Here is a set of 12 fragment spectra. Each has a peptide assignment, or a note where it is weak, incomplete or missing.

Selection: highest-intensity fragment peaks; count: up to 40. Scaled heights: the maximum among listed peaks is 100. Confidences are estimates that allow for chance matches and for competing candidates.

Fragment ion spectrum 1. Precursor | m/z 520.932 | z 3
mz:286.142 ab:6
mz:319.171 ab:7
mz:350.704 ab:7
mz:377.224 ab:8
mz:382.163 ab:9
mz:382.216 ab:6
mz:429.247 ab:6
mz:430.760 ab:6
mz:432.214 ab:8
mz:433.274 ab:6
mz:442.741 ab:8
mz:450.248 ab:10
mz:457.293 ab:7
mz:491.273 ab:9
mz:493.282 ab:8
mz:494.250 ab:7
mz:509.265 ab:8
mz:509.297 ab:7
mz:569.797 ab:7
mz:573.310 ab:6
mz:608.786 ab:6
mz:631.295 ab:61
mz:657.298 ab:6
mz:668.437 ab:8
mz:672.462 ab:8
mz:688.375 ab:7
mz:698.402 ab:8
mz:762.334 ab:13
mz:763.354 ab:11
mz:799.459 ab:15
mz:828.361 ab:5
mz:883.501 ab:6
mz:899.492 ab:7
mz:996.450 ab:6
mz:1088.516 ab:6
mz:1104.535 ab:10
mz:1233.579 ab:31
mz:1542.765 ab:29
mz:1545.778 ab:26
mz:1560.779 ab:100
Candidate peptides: none found

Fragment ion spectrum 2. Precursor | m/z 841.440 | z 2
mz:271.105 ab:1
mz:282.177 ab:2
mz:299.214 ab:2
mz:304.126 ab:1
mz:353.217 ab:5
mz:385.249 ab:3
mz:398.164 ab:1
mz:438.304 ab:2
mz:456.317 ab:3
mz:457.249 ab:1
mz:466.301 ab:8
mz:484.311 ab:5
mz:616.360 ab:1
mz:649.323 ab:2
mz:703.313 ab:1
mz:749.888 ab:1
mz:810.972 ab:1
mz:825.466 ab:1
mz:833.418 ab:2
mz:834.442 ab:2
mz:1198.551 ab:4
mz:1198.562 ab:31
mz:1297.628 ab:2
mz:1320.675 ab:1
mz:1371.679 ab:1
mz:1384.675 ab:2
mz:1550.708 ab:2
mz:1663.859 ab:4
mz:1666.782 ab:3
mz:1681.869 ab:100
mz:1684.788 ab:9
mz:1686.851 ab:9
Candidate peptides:
1) LALSVPTEK(hib)FESM(ox)K: 20%
2) LALSVPTEKFESM(ox)K(hib): 20%
Too few site-determining ions to place the modification firmly.
Marked peaks (best match):
385.249 b4
456.317 a5
466.301 b5-H2O
484.311 b5
649.323 y10(2+)
1198.562 y9
1297.628 y10
1320.675 y11-CH4SO
1371.679 b12-NH3
1384.675 y11
1681.869 prec

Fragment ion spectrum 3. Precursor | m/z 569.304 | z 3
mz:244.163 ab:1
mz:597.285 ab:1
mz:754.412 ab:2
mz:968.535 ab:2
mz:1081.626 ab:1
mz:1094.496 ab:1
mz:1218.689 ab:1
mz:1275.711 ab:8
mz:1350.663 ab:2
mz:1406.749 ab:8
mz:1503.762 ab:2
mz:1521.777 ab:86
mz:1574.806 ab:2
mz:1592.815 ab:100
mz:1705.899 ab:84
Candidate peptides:
1) IADMGHLK(hib)YYLAPK: 90%
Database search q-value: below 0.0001; Taxon: Mus musculus
Marked peaks:
244.163 y2
754.412 y6
968.535 y7
1081.626 y8
1218.689 y9
1275.711 y10
1406.749 y11
1503.762 y12-H2O
1521.777 y12
1574.806 y13-H2O
1592.815 y13
1705.899 prec

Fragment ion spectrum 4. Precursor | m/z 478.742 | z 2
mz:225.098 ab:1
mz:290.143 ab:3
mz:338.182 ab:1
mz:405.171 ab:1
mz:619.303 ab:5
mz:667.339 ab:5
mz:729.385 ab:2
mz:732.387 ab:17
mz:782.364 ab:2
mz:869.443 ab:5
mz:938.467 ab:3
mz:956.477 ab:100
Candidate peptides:
1) SHLK(hib)DDR: 90%
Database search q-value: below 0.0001; Taxon: Mus musculus
Marked peaks:
225.098 b2
290.143 y2
338.182 b3
405.171 y3
619.303 y4
667.339 b5
732.387 y5
782.364 b6
869.443 y6
956.477 prec

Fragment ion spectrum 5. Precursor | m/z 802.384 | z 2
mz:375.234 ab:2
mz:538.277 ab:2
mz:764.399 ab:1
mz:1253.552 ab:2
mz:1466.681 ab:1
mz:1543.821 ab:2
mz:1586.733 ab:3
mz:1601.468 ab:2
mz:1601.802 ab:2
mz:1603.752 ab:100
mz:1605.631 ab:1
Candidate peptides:
1) HK(hib)WNDFAEDSLR: 40%
Marked peaks:
375.234 y3
538.277 b3
1466.681 y11
1603.752 prec

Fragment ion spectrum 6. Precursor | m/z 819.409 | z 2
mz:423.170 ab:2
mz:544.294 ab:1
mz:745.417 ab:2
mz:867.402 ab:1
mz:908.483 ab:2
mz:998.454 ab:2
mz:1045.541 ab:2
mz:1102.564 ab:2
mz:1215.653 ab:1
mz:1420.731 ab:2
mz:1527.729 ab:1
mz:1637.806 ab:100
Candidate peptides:
1) SMGFIGHYLDQK(hib)R: 35%
Marked peaks:
423.170 b4
745.417 y5
908.483 y6
1045.541 y7
1102.564 y8
1215.653 y9
1637.806 prec

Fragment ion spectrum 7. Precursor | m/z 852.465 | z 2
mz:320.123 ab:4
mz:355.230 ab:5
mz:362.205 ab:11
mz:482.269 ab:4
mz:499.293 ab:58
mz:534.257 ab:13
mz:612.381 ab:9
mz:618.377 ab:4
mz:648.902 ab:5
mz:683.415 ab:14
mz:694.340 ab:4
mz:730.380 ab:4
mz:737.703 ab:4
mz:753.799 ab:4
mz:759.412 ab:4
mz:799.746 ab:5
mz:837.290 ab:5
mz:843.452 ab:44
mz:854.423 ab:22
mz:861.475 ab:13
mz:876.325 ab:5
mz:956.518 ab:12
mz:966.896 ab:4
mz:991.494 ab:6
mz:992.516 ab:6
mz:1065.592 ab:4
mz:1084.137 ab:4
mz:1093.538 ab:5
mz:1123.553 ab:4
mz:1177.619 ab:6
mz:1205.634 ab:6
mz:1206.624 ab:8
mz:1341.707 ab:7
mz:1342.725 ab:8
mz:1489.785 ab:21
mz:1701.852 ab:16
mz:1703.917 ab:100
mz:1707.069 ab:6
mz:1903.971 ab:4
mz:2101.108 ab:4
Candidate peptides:
1) TLFGDK(hib)LC(cam)AIPNLR: 90%
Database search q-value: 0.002; Taxon: Mus musculus
Marked peaks:
320.123 int FGD
362.205 b3
482.269 y4-NH3
499.293 y4
534.257 b5
612.381 y5
683.415 y6
730.380 b6-H2O
843.452 y7
861.475 b7
956.518 y8
1205.634 b10
1342.725 y11
1489.785 y12
1703.917 prec

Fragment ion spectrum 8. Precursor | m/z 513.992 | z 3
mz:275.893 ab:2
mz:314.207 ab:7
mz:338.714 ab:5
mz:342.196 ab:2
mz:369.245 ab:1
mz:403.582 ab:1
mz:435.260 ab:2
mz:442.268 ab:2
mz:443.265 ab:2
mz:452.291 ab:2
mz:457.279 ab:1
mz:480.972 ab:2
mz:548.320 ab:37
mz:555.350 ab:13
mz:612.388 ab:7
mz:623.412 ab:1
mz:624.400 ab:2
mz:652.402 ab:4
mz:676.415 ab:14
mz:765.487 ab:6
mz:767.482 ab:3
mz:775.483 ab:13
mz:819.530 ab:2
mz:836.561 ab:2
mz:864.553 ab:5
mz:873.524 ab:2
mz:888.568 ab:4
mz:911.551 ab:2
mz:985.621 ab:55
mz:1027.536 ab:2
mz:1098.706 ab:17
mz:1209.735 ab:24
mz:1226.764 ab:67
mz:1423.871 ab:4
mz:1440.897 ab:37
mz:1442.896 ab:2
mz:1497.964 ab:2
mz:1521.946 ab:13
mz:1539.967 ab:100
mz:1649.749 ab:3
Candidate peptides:
1) VK(hib)QLPLVKPYLR: 85%
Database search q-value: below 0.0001
Marked peaks:
314.207 b2
338.714 y5(2+)
442.268 b3
480.972 y11(3+)
548.320 y4
555.350 b4
652.402 b5
676.415 y5
765.487 b6
775.483 y6
836.561 a7
864.553 b7
888.568 y7
985.621 y8
1098.706 y9
1209.735 y10-NH3
1226.764 y10
1423.871 y11-NH3
1440.897 y11
1539.967 prec

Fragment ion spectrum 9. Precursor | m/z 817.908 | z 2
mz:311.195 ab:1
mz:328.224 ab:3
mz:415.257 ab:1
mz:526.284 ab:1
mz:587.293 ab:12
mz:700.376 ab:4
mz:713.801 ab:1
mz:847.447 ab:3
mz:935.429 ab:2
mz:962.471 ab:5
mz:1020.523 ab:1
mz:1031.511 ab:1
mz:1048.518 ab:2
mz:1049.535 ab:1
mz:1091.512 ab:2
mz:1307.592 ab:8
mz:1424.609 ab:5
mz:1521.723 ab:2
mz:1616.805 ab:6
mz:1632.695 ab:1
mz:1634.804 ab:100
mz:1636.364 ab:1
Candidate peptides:
1) LK(hib)SEEDFLPWER: 90%
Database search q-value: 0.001; Taxon: Mus musculus
Marked peaks:
311.195 b2-NH3
328.224 b2
415.257 b3
526.284 b4-H2O
587.293 y4
700.376 y5
847.447 y6
935.429 b7
962.471 y7
1020.523 a8
1048.518 b8
1091.512 y8
1307.592 y10
1521.723 y11
1634.804 prec

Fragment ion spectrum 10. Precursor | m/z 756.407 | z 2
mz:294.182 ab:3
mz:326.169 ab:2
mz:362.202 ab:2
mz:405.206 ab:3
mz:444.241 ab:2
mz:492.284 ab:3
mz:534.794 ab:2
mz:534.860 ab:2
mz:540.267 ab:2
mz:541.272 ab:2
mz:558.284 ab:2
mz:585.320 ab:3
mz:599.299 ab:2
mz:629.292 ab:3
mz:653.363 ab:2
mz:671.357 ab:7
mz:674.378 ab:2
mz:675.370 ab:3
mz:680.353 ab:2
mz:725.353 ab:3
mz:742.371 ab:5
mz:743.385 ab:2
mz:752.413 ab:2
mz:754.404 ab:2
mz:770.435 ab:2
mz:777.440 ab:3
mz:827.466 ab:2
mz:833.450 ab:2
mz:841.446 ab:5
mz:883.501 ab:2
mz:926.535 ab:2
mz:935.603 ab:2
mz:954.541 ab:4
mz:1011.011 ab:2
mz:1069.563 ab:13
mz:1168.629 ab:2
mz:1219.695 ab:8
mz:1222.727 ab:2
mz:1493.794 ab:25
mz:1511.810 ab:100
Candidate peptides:
1) EK(hib)VDLVLMHWR: 85%
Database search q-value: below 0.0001; Taxon: Mus musculus
Marked peaks:
326.169 b2-H2O
540.267 b4-H2O
558.284 b4
629.292 y4
653.363 b5-H2O
671.357 b5
725.353 y5-NH3
742.371 y5
752.413 b6-H2O
770.435 b6
841.446 y6
883.501 b7
954.541 y7
1069.563 y8
1168.629 y9

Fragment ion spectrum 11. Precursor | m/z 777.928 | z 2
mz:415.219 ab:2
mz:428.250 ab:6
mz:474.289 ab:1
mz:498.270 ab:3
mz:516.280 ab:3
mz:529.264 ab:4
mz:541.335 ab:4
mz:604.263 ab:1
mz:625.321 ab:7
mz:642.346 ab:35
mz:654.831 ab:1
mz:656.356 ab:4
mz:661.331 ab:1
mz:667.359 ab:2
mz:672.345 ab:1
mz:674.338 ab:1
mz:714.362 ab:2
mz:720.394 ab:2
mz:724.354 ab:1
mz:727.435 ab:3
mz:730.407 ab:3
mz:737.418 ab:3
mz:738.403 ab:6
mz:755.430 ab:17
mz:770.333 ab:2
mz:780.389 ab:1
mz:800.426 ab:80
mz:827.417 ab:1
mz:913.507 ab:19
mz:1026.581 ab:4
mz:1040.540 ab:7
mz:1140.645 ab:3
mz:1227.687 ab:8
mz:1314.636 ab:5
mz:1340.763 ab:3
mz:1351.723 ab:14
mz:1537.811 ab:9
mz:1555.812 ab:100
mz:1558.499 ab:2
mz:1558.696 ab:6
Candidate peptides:
1) DVLSNLIPK(lac)EQAR: 75%
Marked peaks:
415.219 b4
428.250 int LSNL
529.264 b5
625.321 b6-NH3
642.346 b6
727.435 a7
737.418 b7-H2O
738.403 b7-NH3
755.430 b7
800.426 y6
913.507 y7
1026.581 y8
1140.645 y9
1227.687 y10
1340.763 y11

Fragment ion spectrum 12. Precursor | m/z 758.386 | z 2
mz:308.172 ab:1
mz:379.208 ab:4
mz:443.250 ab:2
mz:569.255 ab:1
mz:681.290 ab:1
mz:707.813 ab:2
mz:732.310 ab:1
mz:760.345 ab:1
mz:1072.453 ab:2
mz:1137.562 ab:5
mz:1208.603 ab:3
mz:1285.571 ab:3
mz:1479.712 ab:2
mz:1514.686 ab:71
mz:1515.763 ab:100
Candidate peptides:
1) AHVAPC(cam)FDASK(hib)VK: 30%
2) AHVAPC(cam)FDASKVK(hib): 5%
Too few site-determining ions to place the modification firmly.
Marked peaks (best match):
308.172 b3
379.208 b4
1137.562 y9
1208.603 y10
1515.763 prec

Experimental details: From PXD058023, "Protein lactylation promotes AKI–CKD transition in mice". The sample was sourced from Mus musculus. Proteolytic enzyme: trypsin. Instrument | timsTOF Pro. Multiply charged fragments may be listed at their singly charged m/z, since the data were charge-deconvoluted.